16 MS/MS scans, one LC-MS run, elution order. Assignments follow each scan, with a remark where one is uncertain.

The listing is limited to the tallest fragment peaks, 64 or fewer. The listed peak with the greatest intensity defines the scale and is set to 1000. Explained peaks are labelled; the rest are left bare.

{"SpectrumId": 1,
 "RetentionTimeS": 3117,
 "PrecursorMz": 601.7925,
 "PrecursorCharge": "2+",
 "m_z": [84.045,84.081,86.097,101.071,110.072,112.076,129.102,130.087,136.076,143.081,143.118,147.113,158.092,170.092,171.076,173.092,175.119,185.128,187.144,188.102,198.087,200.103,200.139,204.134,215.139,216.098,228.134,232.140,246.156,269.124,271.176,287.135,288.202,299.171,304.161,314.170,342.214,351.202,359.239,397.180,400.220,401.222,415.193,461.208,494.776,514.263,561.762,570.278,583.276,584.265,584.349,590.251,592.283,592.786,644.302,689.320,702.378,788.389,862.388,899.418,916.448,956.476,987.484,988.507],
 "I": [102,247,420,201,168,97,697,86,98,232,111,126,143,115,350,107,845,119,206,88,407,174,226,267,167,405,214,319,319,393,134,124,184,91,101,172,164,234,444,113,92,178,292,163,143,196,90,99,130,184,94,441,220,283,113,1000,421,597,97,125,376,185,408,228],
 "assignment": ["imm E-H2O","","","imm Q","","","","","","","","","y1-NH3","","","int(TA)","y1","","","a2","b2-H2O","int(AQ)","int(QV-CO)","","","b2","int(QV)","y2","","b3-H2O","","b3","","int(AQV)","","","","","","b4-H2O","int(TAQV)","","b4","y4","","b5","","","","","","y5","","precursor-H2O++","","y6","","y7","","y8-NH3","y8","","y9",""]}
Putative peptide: [Carbamidomethyl]-GTAQVVENDGR
P(correct): 70%
Other possibilities: something unlisted (30%)

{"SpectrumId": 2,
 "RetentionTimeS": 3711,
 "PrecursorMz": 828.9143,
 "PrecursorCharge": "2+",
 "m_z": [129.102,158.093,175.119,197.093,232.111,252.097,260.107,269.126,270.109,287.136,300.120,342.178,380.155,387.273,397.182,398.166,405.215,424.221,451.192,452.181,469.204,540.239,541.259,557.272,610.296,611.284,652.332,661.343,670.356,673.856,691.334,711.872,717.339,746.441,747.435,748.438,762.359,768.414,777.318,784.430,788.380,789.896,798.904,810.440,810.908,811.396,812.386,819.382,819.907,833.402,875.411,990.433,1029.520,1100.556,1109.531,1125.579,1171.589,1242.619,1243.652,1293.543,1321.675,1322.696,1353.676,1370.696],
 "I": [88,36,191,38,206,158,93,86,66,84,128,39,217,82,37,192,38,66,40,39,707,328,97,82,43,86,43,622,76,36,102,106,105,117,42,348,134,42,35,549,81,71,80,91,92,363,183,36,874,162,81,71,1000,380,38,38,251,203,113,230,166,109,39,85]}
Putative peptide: unassigned

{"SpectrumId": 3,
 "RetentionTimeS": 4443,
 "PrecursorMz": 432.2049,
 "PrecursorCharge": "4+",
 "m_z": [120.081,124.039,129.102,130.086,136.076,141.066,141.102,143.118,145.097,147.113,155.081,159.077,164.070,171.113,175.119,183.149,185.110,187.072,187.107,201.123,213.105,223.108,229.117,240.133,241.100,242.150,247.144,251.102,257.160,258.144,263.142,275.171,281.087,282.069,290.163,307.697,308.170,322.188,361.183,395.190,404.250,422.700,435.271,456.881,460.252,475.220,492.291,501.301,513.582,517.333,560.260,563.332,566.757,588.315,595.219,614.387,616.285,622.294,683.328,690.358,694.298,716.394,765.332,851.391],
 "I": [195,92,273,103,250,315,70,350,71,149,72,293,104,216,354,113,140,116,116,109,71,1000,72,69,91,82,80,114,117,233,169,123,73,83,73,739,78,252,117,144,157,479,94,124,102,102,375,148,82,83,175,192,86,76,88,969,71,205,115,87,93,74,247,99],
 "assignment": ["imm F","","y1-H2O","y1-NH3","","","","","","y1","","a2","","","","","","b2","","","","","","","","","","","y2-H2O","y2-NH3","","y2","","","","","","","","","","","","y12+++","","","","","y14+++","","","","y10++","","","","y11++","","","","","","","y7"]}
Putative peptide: GEGIHVSGHGFQEDQK as its M+1 isotope
P(correct): 90%

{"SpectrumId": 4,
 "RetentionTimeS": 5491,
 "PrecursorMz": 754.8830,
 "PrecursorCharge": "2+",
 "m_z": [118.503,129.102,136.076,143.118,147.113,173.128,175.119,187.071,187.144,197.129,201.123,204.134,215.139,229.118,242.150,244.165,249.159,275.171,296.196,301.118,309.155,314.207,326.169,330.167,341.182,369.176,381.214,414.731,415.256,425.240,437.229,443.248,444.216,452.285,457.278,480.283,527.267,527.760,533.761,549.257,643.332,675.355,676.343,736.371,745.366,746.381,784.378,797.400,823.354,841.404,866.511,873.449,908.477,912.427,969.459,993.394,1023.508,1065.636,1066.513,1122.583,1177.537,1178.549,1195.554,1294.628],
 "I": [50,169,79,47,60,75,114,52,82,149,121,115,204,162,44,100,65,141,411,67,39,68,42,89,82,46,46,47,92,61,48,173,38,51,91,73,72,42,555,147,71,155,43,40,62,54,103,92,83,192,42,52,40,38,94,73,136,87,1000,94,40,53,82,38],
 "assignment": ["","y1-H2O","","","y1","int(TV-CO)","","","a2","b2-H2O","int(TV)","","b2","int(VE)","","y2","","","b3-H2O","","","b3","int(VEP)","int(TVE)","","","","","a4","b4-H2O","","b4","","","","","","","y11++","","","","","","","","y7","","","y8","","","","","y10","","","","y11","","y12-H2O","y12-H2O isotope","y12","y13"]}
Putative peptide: LTVEPGAGPANT[Formyl]EPK
P(correct): 85%
Other possibilities: something unlisted (15%)

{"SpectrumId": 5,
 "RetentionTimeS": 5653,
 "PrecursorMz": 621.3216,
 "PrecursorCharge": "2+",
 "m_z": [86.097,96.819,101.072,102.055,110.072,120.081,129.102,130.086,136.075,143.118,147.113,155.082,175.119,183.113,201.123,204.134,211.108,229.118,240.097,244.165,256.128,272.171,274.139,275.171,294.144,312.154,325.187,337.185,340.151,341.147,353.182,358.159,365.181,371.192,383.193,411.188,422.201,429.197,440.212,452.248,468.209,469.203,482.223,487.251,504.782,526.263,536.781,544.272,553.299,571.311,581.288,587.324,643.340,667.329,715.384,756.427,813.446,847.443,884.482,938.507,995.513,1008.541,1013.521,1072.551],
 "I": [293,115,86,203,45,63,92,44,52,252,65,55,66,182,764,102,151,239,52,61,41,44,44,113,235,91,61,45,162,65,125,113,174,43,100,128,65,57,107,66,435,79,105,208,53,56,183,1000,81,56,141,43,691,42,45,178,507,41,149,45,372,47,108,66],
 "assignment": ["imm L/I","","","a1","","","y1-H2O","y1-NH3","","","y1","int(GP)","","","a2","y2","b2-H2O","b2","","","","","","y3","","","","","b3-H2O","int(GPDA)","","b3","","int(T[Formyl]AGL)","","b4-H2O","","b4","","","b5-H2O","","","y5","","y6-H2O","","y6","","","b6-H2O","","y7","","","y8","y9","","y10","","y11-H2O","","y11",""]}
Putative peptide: EVT[Formyl]AGLVGPDAGK
P(correct): 90%

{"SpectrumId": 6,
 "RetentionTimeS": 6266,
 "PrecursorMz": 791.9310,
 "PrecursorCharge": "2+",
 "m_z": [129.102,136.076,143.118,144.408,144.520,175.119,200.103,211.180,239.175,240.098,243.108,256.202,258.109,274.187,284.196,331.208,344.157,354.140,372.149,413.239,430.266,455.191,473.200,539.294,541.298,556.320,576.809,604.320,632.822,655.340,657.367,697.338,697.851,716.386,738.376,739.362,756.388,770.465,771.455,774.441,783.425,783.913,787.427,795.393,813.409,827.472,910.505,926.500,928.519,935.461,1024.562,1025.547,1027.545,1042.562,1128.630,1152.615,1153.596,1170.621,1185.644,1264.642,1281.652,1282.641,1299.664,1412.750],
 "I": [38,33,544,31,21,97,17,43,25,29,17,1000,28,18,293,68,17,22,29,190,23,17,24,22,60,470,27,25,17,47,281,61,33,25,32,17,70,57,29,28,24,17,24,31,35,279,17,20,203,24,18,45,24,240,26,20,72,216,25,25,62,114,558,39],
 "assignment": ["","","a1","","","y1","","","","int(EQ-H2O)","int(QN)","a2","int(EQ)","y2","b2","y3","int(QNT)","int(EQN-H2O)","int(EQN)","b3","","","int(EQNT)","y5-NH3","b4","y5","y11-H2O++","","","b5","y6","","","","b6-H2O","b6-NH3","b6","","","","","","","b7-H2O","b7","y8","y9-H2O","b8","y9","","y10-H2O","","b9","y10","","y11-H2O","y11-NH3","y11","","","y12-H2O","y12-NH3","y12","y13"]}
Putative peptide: [Carbamidomethyl]-LIEQNTGLTPQGVR
P(correct): 80%
Other possibilities: something unlisted (20%)

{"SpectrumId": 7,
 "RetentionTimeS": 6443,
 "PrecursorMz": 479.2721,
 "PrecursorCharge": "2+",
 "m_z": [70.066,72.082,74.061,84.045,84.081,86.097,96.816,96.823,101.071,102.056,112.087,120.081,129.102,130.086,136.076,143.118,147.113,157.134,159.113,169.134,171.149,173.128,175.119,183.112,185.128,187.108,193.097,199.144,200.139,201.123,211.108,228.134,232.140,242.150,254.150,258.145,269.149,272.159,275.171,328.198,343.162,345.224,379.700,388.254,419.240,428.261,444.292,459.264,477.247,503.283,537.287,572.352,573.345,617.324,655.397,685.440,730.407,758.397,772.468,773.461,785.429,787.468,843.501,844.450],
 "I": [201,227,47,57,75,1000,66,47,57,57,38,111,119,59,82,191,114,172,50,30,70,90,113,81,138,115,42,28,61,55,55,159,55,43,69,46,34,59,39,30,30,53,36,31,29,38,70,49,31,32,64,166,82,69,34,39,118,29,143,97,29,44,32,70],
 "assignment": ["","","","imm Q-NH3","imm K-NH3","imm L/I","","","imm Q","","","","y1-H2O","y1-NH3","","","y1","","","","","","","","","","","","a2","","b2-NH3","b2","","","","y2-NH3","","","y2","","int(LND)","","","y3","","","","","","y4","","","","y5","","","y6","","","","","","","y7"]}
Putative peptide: LNLNDLQK
P(correct): 99%

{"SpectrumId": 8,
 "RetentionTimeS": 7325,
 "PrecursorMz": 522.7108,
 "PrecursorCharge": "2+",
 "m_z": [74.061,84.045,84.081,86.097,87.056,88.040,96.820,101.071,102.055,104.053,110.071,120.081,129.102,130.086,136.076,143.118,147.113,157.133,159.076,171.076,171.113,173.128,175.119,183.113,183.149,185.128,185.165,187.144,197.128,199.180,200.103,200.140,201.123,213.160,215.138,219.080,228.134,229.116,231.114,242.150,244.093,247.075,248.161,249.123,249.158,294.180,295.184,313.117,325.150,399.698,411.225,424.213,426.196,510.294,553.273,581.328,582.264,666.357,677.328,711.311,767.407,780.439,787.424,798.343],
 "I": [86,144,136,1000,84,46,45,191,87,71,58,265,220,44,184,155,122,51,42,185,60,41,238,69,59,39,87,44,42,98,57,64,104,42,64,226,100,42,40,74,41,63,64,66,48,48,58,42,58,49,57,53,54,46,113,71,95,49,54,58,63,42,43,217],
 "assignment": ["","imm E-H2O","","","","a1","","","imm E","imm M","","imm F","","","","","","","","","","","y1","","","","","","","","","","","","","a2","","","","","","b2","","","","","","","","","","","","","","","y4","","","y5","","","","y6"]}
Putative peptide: DMSEFMER
P(correct): 75%
Other possibilities: something unlisted (25%)

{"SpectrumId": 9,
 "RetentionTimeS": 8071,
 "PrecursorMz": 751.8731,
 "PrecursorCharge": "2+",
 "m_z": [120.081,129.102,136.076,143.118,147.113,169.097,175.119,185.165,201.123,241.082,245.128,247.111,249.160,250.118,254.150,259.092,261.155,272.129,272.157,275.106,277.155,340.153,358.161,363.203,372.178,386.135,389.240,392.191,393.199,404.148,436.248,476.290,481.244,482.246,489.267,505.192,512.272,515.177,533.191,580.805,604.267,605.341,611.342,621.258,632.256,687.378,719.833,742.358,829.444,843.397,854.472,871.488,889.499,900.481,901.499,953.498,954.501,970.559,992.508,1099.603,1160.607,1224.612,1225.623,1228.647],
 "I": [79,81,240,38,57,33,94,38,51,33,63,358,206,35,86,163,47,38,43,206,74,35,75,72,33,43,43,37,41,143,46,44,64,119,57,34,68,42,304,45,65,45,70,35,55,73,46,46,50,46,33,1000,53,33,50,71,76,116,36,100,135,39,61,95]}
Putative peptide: unassigned

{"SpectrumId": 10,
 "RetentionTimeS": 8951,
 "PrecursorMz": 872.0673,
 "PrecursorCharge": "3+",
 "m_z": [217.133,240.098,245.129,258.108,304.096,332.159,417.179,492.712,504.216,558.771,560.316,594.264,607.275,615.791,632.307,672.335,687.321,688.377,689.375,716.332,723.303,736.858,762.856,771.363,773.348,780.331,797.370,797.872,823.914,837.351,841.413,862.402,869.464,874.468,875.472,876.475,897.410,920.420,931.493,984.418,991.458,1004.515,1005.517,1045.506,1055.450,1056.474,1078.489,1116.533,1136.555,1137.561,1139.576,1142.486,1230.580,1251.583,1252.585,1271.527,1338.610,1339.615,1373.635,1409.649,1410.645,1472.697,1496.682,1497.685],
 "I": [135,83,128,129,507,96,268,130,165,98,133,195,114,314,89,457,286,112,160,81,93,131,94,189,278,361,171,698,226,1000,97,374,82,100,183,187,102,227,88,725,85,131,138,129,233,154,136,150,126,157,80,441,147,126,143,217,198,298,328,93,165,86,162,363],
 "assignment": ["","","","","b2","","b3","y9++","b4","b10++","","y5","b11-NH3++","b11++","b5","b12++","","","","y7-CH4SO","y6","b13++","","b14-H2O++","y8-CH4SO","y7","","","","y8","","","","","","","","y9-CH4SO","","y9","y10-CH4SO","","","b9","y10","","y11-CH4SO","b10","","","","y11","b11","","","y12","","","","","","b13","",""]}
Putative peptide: [Carbamidomethyl]-MDLSKPSTQANLESAFGGESM[Oxidation]ANR
P(correct): 40%
Other possibilities: MD[Carbamidomethyl]LSKPSTQANLESAFGGESM[Oxidation]ANR (20%); M[Carbamidomethyl]DLSKPSTQANLESAFGGESM[Oxidation]ANR (10%); something unlisted (30%)

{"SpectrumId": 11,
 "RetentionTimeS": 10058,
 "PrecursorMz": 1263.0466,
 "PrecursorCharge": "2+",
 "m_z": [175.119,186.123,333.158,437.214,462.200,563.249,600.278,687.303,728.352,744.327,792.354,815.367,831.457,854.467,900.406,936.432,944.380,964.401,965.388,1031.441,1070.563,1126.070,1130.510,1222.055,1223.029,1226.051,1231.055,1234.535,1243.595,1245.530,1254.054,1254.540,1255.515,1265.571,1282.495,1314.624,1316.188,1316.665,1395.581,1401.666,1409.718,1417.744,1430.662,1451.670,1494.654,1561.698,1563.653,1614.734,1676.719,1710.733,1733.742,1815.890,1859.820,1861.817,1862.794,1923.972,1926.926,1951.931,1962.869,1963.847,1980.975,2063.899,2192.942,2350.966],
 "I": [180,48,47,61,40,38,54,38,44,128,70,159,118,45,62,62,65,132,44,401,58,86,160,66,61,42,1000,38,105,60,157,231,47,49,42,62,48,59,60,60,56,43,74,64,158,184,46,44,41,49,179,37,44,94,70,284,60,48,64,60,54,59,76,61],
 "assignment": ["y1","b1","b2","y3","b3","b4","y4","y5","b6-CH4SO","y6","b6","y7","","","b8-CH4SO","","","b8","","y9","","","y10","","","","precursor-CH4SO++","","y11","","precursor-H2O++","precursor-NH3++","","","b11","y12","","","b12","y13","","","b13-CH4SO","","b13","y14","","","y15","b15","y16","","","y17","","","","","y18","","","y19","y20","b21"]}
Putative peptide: [Carbamidomethyl]-KM[Oxidation]ETTQGDC[Carbamidomethyl]SALVSEAGSYFDR
P(correct): 55%
Other possibilities: K[Carbamidomethyl]M[Oxidation]ETTQGDC[Carbamidomethyl]SALVSEAGSYFDR (35%)

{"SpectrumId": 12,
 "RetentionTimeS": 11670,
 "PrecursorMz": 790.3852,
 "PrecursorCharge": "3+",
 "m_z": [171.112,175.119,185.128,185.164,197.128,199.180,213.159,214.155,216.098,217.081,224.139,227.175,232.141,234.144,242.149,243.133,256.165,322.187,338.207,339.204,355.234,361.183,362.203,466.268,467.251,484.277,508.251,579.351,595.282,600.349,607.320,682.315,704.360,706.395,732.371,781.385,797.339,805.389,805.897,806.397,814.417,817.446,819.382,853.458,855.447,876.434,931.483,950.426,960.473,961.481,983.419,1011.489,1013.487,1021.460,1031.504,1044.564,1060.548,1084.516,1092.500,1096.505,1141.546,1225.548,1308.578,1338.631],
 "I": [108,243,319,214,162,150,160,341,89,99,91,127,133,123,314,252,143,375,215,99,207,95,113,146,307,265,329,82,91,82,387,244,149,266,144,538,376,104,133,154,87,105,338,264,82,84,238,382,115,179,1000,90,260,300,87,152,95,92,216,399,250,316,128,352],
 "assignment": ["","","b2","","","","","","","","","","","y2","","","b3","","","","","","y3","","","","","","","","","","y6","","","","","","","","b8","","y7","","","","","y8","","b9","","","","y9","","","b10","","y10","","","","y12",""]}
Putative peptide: ALAPSC[Carbamidomethyl]LTFVSEAAMDNDIQSK as its M+1 isotope
P(correct): 90%

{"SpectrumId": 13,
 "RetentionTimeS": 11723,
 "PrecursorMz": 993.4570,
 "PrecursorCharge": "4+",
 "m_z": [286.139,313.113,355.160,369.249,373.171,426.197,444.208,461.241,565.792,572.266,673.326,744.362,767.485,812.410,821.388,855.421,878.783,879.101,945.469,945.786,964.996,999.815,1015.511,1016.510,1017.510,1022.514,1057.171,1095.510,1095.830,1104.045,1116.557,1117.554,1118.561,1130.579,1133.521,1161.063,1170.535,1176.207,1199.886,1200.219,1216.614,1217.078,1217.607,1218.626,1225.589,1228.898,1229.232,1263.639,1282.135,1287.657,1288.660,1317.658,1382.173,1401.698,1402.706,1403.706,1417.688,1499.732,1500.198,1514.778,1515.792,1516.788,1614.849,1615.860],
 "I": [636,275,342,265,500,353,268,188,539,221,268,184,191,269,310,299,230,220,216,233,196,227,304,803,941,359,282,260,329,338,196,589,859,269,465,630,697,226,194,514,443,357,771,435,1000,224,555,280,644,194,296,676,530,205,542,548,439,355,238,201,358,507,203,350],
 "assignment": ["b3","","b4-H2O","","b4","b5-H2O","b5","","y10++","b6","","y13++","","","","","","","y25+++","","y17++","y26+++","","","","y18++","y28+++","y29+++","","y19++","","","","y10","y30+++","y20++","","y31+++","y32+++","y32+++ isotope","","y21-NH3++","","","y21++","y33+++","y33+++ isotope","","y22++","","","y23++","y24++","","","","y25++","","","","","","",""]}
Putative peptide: DGLSAQNDGDYAEALENYDEALKLEDNPTDRGETLK as its M+1 isotope
P(correct): 85%
Other possibilities: DGLSAQN[Deamidated]DGDYAEALENYDEALKLEDNPTDRGETLK (10%)

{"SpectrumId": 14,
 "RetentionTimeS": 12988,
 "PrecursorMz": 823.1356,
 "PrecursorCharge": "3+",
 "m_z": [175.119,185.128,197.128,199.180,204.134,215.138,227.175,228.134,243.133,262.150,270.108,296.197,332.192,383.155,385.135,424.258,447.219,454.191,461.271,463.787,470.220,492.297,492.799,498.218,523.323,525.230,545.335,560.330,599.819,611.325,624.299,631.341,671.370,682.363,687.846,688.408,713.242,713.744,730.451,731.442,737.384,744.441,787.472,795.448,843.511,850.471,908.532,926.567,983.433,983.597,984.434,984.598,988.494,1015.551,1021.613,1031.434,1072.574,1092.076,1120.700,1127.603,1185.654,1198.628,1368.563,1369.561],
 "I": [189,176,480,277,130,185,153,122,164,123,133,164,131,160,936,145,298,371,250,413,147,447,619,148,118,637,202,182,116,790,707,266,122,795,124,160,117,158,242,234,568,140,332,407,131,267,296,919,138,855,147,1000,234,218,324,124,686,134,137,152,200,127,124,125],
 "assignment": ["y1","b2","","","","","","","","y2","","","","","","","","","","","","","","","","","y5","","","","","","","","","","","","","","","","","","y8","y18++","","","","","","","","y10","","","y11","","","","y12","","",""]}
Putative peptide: LALPVTATVASGSLLGGDAQVALVSR as its M+1 isotope
P(correct): 90%

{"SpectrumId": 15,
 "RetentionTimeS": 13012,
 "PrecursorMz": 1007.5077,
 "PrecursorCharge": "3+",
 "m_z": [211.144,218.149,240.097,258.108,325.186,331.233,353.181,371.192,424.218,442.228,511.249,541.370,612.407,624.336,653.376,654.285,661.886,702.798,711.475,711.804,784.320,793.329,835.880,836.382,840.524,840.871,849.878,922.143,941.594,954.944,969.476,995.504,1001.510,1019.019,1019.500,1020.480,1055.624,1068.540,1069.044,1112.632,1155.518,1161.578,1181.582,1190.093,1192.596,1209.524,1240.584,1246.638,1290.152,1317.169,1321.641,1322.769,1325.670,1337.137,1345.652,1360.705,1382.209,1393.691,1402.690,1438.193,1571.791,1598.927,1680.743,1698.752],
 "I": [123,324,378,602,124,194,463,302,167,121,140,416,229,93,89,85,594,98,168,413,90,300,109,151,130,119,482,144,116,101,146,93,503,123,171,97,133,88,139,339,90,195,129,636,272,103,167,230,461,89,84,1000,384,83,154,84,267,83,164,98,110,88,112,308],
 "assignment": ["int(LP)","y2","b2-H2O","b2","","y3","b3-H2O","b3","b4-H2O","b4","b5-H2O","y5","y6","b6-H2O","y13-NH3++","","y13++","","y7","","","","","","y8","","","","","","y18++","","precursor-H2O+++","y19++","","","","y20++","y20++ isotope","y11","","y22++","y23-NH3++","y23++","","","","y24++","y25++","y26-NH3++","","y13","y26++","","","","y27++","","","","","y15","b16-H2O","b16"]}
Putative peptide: EQLASLGGEVVGEDYLPLGNTEVAPIIAK with a calcium ion in place of two protons (+37.947 Da); the site is not settled
P(correct): 90%

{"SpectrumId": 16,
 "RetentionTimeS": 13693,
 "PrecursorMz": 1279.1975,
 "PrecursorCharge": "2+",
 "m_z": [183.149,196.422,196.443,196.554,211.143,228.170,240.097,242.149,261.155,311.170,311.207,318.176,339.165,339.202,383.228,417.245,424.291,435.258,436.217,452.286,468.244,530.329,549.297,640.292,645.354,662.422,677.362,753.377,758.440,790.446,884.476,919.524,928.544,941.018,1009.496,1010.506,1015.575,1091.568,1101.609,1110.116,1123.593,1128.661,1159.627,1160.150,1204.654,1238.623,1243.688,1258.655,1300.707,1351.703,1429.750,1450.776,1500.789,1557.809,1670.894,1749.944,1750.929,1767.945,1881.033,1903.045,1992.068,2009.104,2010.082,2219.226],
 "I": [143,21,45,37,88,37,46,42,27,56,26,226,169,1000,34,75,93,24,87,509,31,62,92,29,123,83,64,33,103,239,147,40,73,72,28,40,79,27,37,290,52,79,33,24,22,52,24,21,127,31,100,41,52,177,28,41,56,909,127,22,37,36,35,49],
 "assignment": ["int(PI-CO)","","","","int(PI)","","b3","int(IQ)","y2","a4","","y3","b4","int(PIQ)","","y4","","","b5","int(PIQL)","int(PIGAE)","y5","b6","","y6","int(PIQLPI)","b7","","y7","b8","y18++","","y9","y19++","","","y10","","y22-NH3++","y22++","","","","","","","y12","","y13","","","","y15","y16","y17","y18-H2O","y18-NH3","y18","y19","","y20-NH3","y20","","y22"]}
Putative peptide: AN[Ammonia-loss]AVPIQLPIGAEGDLSGIIDLVGNK
P(correct): 70%
Other possibilities: something unlisted (30%)

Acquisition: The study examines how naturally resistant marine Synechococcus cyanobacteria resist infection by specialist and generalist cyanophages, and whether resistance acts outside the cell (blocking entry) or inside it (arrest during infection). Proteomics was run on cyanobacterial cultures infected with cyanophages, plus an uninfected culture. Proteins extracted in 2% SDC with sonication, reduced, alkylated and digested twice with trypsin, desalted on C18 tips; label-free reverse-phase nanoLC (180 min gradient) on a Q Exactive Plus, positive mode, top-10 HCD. Conditions of this sample: organism: Synechococcus; treatment: uninfected. Cleavage enzyme: trypsin. Fragmentation was carried out by HCD.